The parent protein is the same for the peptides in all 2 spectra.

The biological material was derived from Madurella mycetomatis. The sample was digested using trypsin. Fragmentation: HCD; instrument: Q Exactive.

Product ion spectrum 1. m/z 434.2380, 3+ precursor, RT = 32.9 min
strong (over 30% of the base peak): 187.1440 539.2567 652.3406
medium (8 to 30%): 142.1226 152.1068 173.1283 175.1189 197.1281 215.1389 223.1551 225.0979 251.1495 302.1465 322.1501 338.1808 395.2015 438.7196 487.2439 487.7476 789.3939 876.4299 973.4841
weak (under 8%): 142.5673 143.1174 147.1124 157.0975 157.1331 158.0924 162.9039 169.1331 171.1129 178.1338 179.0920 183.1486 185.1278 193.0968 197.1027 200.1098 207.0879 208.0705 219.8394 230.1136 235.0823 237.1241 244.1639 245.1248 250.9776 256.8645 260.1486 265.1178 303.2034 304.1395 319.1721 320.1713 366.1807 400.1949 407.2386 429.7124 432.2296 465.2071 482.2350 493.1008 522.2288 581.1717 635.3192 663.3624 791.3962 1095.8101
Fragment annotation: 539.2567 (y5), 652.3406 (y6), 187.1440 (a2), 876.4299 (y8), 395.2015 (y7++), 973.4841 (y9), 225.0979 (int(SH)), 789.3939 (y7), 215.1389 (b2), 175.1189 (y1), 197.1281 (b2-H2O), 223.1551 (int(HL-CO)), 251.1495 (int(HL)), 487.7476 (y9++ M+1), 322.1501 (int(PSH)), 487.2439 (y9++), 338.1808 (int(SHL)), 302.1465 (y3-NH3), 438.7196 (y8++), 304.1395 (int(PSH-H2O)), 143.1174 (int(LG-CO)), 319.1721 (y3), 158.0924 (y1-NH3), 207.0879 (int(SH-H2O)), 197.1027 (int(SH-CO)), 482.2350 (y4), 429.7124 (y8-H2O++), 522.2288 (y5-NH3), 465.2071 (y4-NH3), 635.3192 (y6-NH3), 320.1713 (int(SHL-H2O)), 171.1129 (int(LG)), 245.1248 (y2-NH3)
First choice: LTIPSHLGYGSR
Assignment confidence: almost certain

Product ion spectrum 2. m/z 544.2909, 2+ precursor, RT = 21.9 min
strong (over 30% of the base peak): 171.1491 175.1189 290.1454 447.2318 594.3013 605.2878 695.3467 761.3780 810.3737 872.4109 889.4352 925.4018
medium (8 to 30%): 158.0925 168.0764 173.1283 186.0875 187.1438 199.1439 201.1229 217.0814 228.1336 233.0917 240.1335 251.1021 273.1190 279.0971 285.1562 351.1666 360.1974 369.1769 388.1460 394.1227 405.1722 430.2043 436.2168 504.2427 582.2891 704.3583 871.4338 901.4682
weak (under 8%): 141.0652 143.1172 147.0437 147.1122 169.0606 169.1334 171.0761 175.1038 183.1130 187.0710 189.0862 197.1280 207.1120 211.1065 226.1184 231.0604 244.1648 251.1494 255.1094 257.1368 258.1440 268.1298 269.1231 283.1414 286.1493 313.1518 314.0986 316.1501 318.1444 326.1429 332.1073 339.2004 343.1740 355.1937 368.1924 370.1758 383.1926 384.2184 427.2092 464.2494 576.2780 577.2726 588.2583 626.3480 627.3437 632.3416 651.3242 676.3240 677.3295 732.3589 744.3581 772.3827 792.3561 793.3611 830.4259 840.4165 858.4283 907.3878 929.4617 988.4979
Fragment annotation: 290.1454 (y2), 175.1189 (y1), 761.3780 (y7), 171.1491 (a2), 605.2878 (y5), 889.4352 (y8), 872.4109 (y8-NH3), 405.1722 (y3), 173.1283 (int(VT-CO)), 158.0925 (y1-NH3), 436.2168 (y8-H2O++), 704.3583 (y6), 504.2427 (y4), 285.1562 (int(VQG)), 186.0875 (int(QG)), 199.1439 (b2), 871.4338 (y8-H2O), 201.1229 (int(VT)), 228.1336 (int(VQ)), 273.1190 (y2-NH3), 240.1335 (int(GVT-H2O)), 388.1460 (y3-NH3), 744.3581 (y7-NH3), 258.1440 (int(GVT)), 988.4979 (y9), 231.0604 (int(DD)), 316.1501 (int(TVD)), 183.1130 (int(VT-H2O)), 588.2583 (y5-NH3)
First choice: VVQGVTVDDR
Assignment confidence: almost certain

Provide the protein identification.
peptidylprolyl isomerase (MMYC01_204317, A0A175W8W5).

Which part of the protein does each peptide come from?
VVQGVTVDDR (376-385), LTIPSHLGYGSR (450-461).

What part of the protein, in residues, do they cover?
Together they cover 22 out of 797 residues (3%).